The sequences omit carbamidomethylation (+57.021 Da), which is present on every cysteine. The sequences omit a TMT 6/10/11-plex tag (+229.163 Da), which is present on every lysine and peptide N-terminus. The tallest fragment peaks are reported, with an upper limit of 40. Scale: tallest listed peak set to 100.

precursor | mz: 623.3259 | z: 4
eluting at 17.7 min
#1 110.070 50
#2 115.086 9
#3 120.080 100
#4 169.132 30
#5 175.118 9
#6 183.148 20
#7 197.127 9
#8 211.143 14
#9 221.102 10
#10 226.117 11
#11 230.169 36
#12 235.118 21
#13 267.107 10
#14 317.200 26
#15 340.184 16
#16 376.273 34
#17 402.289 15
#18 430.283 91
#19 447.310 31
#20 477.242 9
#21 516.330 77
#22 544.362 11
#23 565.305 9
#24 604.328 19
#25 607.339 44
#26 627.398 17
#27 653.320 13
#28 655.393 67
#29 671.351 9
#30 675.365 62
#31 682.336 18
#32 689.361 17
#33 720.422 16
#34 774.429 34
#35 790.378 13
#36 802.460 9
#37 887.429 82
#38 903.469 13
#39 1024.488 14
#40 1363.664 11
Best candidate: unidentified
Precursor neutral mass: 2489.274 Da

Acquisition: Enzymatic digestion was performed using trypsin. Peptides were fragmented with HCD.